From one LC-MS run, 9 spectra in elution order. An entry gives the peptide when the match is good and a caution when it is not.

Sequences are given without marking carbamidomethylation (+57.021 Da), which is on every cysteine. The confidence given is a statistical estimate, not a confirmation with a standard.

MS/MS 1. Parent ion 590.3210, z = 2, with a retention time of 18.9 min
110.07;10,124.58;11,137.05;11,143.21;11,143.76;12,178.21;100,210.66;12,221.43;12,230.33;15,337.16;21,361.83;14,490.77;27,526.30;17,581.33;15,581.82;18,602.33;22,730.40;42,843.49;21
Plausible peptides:
- AGAHLQGGAK[+114.0429]R, probability 0.90
Modifications: a diglycine remnant of ubiquitin on K10
Bonds covered: 4 of 10
Fragment assignments:
* 110.07 = imm. H
* 337.16 = b4
* 490.77 = y8^2+
* 581.82 = prec-NH3^2+
* 602.33 = y5
* 730.40 = y6
* 843.49 = y7

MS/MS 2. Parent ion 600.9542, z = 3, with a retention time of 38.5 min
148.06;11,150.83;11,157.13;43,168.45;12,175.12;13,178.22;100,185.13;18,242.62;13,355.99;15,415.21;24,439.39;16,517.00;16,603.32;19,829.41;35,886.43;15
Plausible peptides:
- ALGQAASDNSGPEDAK[+114.0429]R, probability 0.90
Modifications: a diglycine remnant of ubiquitin on K16
Bonds covered: 5 of 16
Fragment assignments:
* 157.13 = a2
* 175.12 = y1
* 185.13 = b2
* 415.21 = y6^2+
* 603.32 = y4
* 829.41 = y6
* 886.43 = y7

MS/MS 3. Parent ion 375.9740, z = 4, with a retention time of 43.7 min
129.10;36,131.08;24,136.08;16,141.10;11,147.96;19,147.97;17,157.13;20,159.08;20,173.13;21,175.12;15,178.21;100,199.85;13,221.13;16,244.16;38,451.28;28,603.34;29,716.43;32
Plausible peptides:
- ASAISIK[+114.0429]LGSSKPK, probability 0.90
Modifications: a diglycine remnant of ubiquitin on K7
Bonds covered: 4 of 13
Fragment assignments:
* 129.10 = y1-H2O
* 131.08 = a2
* 159.08 = b2
* 244.16 = y2
* 603.34 = y6
* 716.43 = y7

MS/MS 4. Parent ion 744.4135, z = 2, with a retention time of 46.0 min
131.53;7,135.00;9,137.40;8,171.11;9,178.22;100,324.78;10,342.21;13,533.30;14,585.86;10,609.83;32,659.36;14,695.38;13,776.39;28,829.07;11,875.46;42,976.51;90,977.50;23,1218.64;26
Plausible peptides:
- VAVK[+114.0429]TVNESASLR, probability 0.99
Modifications: a diglycine remnant of ubiquitin on K4
Bonds covered: 6 of 12
Fragment assignments:
* 171.11 = b2
* 342.21 = int VK[+114.0429]
* 533.30 = y5
* 609.83 = y10^2+
* 659.36 = y11^2+
* 776.39 = y7
* 875.46 = y8
* 976.51 = y9
* 1218.64 = y10

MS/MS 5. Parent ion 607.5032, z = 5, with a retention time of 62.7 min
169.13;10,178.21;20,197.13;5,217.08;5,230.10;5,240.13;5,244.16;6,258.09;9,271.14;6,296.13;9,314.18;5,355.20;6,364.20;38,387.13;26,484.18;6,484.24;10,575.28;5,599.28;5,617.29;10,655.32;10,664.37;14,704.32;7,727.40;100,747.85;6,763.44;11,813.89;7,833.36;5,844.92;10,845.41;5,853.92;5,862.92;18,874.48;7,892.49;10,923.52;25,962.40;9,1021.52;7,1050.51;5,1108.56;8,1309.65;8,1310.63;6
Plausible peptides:
- AK[+114.0429]DTSSEEVNLSHIVPCEPVPEEKPK, probability 0.90
Modifications: a diglycine remnant of ubiquitin on K2
Bonds covered: 9 of 25
Fragment assignments:
* 169.13 = int VP-CO
* 197.13 = int VP
* 217.08 = int DT
* 230.10 = int PC-CO
* 244.16 = y2
* 258.09 = int PC
* 314.18 = b2
* 355.20 = y6-H2O^2+
* 364.20 = y6^2+
* 387.13 = int PCE
* 484.24 = int PEEK
* 599.28 = b5-H2O
* 617.29 = b5
* 655.32 = y11^2+
* 704.32 = b6
* 727.40 = y6
* 747.85 = b13-H2O^2+
* 833.36 = b7
* 853.92 = b15-H2O^2+
* 862.92 = b15^2+
* 923.52 = y8
* 962.40 = b8
* 1309.65 = y11

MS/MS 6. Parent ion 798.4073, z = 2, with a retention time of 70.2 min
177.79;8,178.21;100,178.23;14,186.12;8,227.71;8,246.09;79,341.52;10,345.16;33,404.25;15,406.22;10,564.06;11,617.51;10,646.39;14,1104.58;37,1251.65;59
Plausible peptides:
- MNVFDTELK[+114.0429]GLSK, probability 0.90
Modifications: a diglycine remnant of ubiquitin on K9
Bonds covered: 5 of 12
Fragment assignments:
* 246.09 = b2
* 345.16 = b3
* 404.25 = y4
* 646.39 = y5
* 1104.58 = y9
* 1251.65 = y10

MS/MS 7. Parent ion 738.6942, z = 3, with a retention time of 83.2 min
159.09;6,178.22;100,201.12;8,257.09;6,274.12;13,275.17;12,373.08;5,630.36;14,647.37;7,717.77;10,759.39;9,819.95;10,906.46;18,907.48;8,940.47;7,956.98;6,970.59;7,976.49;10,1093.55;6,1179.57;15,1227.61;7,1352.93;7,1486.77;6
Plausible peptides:
- LCENYIK[+114.0429]SWFEGQGLAGK, probability 0.90
Modifications: a diglycine remnant of ubiquitin on K7
Bonds covered: 6 of 17
Fragment assignments:
* 159.09 = imm. W
* 274.12 = b2
* 275.17 = y3
* 630.36 = y7
* 759.39 = y8
* 906.46 = y9
* 1179.57 = y11

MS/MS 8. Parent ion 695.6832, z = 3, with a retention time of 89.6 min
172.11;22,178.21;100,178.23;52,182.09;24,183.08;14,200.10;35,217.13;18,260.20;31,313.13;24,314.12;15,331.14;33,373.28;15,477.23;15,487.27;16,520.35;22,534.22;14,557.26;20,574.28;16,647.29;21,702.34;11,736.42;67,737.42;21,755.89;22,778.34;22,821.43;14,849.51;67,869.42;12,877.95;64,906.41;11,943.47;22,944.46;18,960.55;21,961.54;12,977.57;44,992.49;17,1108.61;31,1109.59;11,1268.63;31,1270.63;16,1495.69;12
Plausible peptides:
- QAMPFK[+114.0429]CMQLTDFILK, probability 0.99
Modifications: a diglycine remnant of ubiquitin on K6
Bonds covered: 11 of 15
Fragment assignments:
* 172.11 = a2
* 182.09 = b2-H2O
* 183.08 = b2-NH3
* 200.10 = b2
* 260.20 = y2
* 313.13 = b3-H2O
* 314.12 = b3-NH3
* 331.14 = b3
* 373.28 = y3
* 477.23 = int LTDF
* 487.27 = int PFK[+114.0429]
* 520.35 = y4
* 557.26 = b5-H2O
* 647.29 = int PFK[+114.0429]C
* 736.42 = y6
* 755.89 = y11^2+
* 849.51 = y7
* 877.95 = y13^2+
* 943.47 = y14^2+
* 977.57 = y8
* 1108.61 = y9
* 1268.63 = y10

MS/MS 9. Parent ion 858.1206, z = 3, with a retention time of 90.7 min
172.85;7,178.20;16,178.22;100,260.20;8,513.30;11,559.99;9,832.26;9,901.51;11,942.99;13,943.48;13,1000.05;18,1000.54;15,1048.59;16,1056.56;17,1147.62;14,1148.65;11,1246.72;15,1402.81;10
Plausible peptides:
- GMSLNLEPDNVGVVVFGNDK[+114.0429]LIK, probability 0.60
- anything else, probability 0.40
Fragment assignments:
* 260.20 = y2
* 901.51 = y7
* 1048.59 = y8
* 1246.72 = y10
* 1402.81 = y12

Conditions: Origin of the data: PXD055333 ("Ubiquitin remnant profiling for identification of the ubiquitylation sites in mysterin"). Species of origin: Homo sapiens. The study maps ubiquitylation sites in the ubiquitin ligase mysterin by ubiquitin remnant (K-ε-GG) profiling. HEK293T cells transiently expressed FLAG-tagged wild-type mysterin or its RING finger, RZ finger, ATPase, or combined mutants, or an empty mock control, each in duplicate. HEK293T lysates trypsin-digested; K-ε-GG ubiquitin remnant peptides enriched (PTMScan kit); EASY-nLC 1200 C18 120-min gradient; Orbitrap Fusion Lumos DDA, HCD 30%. Experimental condition: strain: HEK293T; material: cells; genotype: mysterin RING finger and RZ finger mutant (H4014N/H4509A) overexpression; extract: K-ε-GG ubiquitin remnant peptide enrichment. The peptides come from proteins digested with trypsin. Measured on Orbitrap Fusion Lumos (HCD).